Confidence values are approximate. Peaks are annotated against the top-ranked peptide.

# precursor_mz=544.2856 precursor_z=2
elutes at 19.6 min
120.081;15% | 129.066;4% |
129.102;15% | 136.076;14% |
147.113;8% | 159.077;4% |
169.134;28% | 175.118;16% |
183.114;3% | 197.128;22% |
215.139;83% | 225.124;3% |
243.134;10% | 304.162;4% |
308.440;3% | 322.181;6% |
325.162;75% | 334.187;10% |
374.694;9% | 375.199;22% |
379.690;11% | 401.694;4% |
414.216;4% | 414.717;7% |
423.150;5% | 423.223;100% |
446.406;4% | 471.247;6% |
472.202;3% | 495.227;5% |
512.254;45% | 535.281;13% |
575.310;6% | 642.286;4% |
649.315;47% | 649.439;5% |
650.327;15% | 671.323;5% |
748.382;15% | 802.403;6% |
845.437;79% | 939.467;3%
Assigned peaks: y1 175.12, y2 304.16, y3 375.20, y4 512.25, y5 649.32, y5(2+) 325.16, y6 748.38, y6(2+) 374.69, y7 845.44, y7(2+) 423.22, b2 243.13, y4-NH3 495.23, y7-H2O(2+) 414.22, y8-NH3(2+) 471.25, b2-H2O 225.12, a2 215.14, p-H2O(2+) 535.28, int(PV-CO) 169.13, int(PV) 197.13, int(PVH) 334.19, int(PVHHAE) 671.32
Likeliest peptide: EIPVHHAER
Confidence: confident, 99%
Elemental formula: C47H74N16O14 | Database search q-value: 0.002 | Specificity: one end was not made by the enzyme | Residues the ladder does not order: E1-I2

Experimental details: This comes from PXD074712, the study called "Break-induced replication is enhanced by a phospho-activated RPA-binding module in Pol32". Organisms in this study: Escherichia coli and Saccharomyces cerevisiae. Sample conditions: material: recombinant Trx-Pol32 RBM (aa 248-264) fusion protein expressed in E. coli; treatment: in vitro kinase reaction with TAP-tagged Cdc7. Peptides were generated by digestion with trypsin. Spectra were recorded on Orbitrap Exploris 480 using HCD fragmentation.